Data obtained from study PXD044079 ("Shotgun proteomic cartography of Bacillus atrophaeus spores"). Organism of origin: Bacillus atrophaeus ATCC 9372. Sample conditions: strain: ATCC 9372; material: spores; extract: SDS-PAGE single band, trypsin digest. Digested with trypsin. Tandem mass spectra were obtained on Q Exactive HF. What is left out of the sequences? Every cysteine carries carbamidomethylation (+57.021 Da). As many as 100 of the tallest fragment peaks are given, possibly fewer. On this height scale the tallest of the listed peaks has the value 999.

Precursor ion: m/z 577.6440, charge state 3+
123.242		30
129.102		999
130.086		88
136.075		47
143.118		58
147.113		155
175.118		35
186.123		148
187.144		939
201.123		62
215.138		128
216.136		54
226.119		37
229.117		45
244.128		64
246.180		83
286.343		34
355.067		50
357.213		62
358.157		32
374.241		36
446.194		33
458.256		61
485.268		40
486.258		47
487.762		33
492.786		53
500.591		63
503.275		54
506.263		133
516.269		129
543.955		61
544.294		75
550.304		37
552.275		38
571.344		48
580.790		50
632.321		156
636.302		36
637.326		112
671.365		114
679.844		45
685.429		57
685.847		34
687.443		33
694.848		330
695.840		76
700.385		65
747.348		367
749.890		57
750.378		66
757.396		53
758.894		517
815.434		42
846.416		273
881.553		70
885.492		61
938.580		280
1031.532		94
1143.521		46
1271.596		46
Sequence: TLKDLEGKVDEEQVK - 99%
Molecular formula: C74H127N19O28
Explained intensity: 82%
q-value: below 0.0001
Source protein: Chaperone protein DnaK (dnaK, A0ABN3ZBE7)
Residues: 519-533
Organism: Bacillus atrophaeus
Residues the ladder does not order: none
Annotated peaks: y(1)-H2O (129.10) | y(1)-NH3 (130.09) | y(1) (147.11) | internal GK (186.12) | a(2) (187.14) | internal DL-CO (201.12) | b(2) (215.14) | internal DL (229.12) | internal KD (244.13) | y(2) (246.18) | y(3)-NH3 (357.21) | internal DLE (358.16) | y(3) (374.24) | b(4) (458.26) | y(4)-H2O (485.27) | y(4)-NH3 (486.26) | y(8)^2 (487.76) | b(9)^2 (492.79) | y(4) (503.28) | y(13)^3 (506.26) | y(9)^2 (516.27) | y(14)^3 (543.96) | y(14)^3 iso1 (544.29) | b(10)^2 (550.30) | b(5) (571.34) | y(10)^2 (580.79) | y(5) (632.32) | y(11)^2 (637.33) | y(12)-H2O^2 (685.85) | y(12)^2 (694.85) | b(6) (700.39) | y(6) (747.35) | y(13)-H2O^2 (749.89) | y(13)-NH3^2 (750.38) | b(7) (757.40) | y(13)^2 (758.89) | y(14)^2 (815.43) | y(7) (846.42) | b(8) (885.49) | y(9) (1031.53)